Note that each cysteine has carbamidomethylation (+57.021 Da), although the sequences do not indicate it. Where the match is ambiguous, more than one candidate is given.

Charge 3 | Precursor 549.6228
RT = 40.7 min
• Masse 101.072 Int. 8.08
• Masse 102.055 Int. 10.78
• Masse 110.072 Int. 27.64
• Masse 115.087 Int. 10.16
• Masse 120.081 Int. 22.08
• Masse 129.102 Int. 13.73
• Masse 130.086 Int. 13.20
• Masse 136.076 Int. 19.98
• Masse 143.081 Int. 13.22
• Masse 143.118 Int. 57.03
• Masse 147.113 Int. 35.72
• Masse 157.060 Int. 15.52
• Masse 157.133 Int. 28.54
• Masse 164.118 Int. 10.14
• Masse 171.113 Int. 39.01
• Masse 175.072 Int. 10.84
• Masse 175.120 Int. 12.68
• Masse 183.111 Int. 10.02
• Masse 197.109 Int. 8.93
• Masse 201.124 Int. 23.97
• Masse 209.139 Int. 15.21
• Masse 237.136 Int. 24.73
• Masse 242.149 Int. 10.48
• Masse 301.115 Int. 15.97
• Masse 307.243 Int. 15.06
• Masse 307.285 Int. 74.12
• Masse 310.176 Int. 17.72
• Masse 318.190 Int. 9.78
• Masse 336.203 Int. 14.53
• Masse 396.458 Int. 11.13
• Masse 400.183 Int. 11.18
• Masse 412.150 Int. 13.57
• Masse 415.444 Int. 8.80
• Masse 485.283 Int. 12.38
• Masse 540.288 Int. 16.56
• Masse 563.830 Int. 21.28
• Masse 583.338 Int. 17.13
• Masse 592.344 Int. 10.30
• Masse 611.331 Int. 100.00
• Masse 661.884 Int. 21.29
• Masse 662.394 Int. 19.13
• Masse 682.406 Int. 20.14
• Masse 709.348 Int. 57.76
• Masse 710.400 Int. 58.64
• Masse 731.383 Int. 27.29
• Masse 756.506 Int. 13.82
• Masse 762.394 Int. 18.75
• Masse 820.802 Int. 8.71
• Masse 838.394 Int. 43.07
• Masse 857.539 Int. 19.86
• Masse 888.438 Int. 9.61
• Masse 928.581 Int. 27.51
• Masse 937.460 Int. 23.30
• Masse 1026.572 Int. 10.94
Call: HVVFGAVVEGQDVYK, 0.99
PTMs: none; Precursor mass error: +0.1 ppm; Share of listed intensity explained: 58%; Bonds covered: 9 of 14; Neutral mass: 1645.847 Da
Interpreted peaks: 147.11 = y(1), 310.18 = y(2), 709.35 = y(6), 838.39 = y(7), 937.46 = y(8), 237.14 = b(2), 336.20 = b(3), 540.29 = b(5), 611.33 = b(6), 710.40 = b(7), 129.10 = y(1)-H2O, 130.09 = y(1)-NH3, 318.19 = b(3)-H2O, 209.14 = a(2), 583.34 = a(6), 682.41 = a(7), 143.12 = int. AV-CO, 171.11 = int. AV, 301.12 = int. GQD, 400.18 = int. GQDV, 101.07 = imm Q, 102.06 = imm E, 110.07 = imm H, 120.08 = imm F, 136.08 = imm Y

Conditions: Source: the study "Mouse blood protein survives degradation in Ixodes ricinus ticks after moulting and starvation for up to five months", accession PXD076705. The sample material stems from Ixodes ricinus. Conditions of this sample: material: whole tick protein extract (pooled ticks). Digestion protease: trypsin. Data were collected with HCD fragmentation on Q Exactive HF.